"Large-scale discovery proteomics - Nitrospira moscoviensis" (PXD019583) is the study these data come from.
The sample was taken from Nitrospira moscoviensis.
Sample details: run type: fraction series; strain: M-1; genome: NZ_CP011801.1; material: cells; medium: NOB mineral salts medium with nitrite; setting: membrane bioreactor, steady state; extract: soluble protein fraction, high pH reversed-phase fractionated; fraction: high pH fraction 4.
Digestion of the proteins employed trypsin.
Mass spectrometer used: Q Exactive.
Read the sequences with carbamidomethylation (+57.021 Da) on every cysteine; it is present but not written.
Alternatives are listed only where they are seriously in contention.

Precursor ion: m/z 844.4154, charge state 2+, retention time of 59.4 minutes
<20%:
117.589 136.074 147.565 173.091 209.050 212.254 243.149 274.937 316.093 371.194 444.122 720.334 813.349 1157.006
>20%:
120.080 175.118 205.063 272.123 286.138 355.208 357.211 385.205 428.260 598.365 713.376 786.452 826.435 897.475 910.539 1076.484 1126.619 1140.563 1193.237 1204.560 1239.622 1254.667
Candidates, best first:
1) IGDVVQDAGLSVDM(ox)PR - 90%
Modified residues: oxidation on M14
Elemental formula: C70H118N20O26S
Cleavages seen: 6 of 15
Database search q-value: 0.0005
Protein's organism: Nitrospira moscoviensis
Ions assigned: y1 = 175.118; int GDV = 272.123; b3 = 286.138; y3-64 = 355.208; a4 = 357.211; int GDVV = 371.194; b4 = 385.205; y6 = 720.334; y8-64 = 826.435; y9-64 = 897.475; y10 = 1076.484; y11-64 = 1140.563; y11 = 1204.560; y12-64 = 1239.622